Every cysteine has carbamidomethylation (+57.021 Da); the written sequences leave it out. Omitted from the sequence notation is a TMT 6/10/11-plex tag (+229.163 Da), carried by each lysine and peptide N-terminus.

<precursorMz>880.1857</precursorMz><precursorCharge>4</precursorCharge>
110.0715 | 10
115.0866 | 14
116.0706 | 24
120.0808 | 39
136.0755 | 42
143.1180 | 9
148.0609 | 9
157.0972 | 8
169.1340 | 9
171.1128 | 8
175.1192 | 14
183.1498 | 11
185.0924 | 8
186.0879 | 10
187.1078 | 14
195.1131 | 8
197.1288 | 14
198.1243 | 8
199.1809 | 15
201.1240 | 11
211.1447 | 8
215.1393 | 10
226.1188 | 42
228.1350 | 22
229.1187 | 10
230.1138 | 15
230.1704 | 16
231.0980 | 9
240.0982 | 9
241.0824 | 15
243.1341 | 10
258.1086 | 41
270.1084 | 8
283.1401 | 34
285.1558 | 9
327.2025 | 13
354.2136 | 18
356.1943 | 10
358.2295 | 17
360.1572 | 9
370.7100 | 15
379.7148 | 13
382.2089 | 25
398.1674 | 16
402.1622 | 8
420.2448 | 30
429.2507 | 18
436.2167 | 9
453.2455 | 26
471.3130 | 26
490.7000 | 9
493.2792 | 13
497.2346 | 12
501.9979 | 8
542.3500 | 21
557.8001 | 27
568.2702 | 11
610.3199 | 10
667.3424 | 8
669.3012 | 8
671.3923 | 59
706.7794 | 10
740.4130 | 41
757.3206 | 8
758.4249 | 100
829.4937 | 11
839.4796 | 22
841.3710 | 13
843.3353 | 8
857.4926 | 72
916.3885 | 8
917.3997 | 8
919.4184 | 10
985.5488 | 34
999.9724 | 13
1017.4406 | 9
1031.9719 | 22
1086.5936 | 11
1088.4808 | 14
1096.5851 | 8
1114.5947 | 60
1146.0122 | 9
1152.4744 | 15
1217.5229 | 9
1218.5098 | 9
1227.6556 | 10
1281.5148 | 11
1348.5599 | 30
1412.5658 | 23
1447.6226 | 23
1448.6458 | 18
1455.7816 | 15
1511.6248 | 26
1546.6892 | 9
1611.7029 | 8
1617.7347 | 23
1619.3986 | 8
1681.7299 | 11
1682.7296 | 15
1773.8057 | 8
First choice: QIAESVQEILDPQGVAVVMEATHMCM[Oxidation]VMR
Est. probability: 40%
Close rivals: QIAESVQEILDPQGVAVVMEATHMCMVM[Oxidation]R (35%); QIAESVQEILDPQGVAVVMEATHM[Oxidation]CMVMR (25%)
The fragments leave the site open.
From protein: GTP cyclohydrolase 1 (folE, Q54769)
Position in protein: 145-173
Measured neutral mass: 3516.714 Da
Matched peaks, taking the likeliest candidate: 110.0715: imm. H, 175.1192: y1, 228.1350: int. GVA, 230.1704: intact tag, 283.1401: int. PQG, 285.1558: int. QGV, 327.2025: int. GVAV, 356.1943: int. QGVA, 358.2295: b1, 360.1572: int. VME, 382.2089: int. PQGV, 398.1674: int. DPQG, 453.2455: int. PQGVA, 471.3130: b2, 490.7000: y7++, 542.3500: b3, 671.3923: b4, 706.7794: y11++, 740.4130: b5-H2O, 758.4249: b5, 829.4937: a6, 839.4796: b6-H2O, 841.3710: y14++, 843.3353: y6, 857.4926: b6, 916.3885: y7-CH4SO, 917.3997: y7-CH4SO iso1, 919.4184: y16++, 985.5488: b7, 999.9724: y18-CH4SO++, 1017.4406: y8-CH4SO, 1031.9719: y18++, 1086.5936: a8, 1088.4808: y9-CH4SO, 1096.5851: b8-H2O, 1114.5947: b8, 1146.0122: y20++, 1152.4744: y9, 1217.5229: y10-CH4SO, 1218.5098: y10-CH4SO iso1, 1281.5148: y10, 1348.5599: y11-CH4SO, 1412.5658: y11, 1447.6226: y12-CH4SO, 1448.6458: y12-CH4SO iso1, 1455.7816: b11, 1511.6248: y12, 1546.6892: y13-CH4SO, 1617.7347: y14-CH4SO, 1681.7299: y14, 1682.7296: y14 iso1, 1773.8057: y16-CH4SO

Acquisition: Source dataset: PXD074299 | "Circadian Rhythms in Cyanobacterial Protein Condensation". Species: Synechococcus elongatus PCC 7942 = FACHB-805. Pellet and supernatant proteins chloroform-methanol extracted, trypsin digested, TMT labelled and fractionated; nano C18 Reprosil column, 180 min ACN gradient, Orbitrap Fusion Lumos DDA top20 HCD. Experimental condition: strain: PCC 7942; time: dawn; extract: insoluble pellet fraction. For digestion, trypsin was used. Fragmentation by HCD; spectra measured on Orbitrap Fusion Lumos.